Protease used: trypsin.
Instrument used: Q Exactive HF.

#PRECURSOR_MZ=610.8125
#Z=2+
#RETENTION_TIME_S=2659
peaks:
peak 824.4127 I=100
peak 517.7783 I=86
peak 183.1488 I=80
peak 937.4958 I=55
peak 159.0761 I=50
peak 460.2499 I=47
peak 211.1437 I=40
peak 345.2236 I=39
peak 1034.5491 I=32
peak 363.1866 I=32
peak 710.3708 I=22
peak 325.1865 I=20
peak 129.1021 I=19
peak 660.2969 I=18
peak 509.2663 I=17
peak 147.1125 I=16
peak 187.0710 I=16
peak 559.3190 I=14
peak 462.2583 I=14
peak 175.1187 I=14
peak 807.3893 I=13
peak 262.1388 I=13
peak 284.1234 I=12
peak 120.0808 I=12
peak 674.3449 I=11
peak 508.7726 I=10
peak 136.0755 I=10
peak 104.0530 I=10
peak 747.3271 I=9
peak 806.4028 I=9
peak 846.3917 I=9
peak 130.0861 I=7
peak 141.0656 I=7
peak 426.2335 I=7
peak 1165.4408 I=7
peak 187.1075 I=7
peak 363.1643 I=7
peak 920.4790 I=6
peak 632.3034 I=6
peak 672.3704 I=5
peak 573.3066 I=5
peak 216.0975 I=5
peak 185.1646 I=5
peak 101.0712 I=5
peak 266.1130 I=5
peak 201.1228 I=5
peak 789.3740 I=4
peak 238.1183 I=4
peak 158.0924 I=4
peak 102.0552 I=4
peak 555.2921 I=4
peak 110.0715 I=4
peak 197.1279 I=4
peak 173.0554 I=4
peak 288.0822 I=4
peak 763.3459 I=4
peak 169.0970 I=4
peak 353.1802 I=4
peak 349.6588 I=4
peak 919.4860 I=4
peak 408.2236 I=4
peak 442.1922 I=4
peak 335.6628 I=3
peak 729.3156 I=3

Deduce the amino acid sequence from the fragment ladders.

For the precursor at m/z 610.8125 in charge state 2+, the neutral mass is 1219.610 Da.

y ions read from the C-terminal end; the starting point is water plus a proton (19.018):
y1 147.1125: +128.0947 = K
y2 262.1388: +115.0263 = D
y3 363.1866: +101.0478 = T
y4 462.2583: +99.0717 = V
y6 710.3708: +248.1125 = a gap that may be F + T (this step gives no order)
y7 824.4127: +114.0419 = N
y8 937.4958: +113.0831 = L/I
y9 1034.5491: +97.0533 = P
The whole peptide (MH+) lies 186.07 above the last y ion, matching a gap that may be W, or A + D, or E + G (this step gives no order)

The b ladder begins at 1.007 (a proton) and is read from the N-terminus:
b ion 187.0710: +186.0637 = a gap that may be W, or A + D, or E + G (this step gives no order)
b ion 284.1234: +97.0524 = P

Putting the steps together: {186.0637}PLN{248.1125}VTDK. This is not a full sequence. L is written for L/I.

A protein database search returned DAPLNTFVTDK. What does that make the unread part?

The gap of 186.0637 is DA, calculated 186.064.
The gap of 248.1125 is TF, calculated 248.116.
The whole peptide comes to 1219.608 Da, against 1219.610 measured.

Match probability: 99%
Ions assigned:
y1: 147.1125
y2: 262.1388
y3: 363.1866
y4: 462.2583
y6: 710.3708
y7: 824.4127
y8: 937.4958
y9: 1034.5491
y9^2: 517.7783
b2: 187.0710
b3: 284.1234
y1-H2O: 129.1021
y1-NH3: 130.0861
y7-H2O: 806.4028
y7-NH3: 807.3893
y8-H2O: 919.4860
y8-NH3: 920.4790
y8-H2O^2: 460.2499
y9-H2O^2: 508.7726
y9-NH3^2: 509.2663
b3-H2O: 266.1130
a2: 159.0761
int. AP: 169.0970
int. PL-CO: 183.1488
int. VT: 201.1228
int. PL: 211.1437
int. NT: 216.0975
int. PLN: 325.1865
int. NTF: 363.1643
int. PLNT: 426.2335
int. PLNTFV: 672.3704
immonium F: 120.0808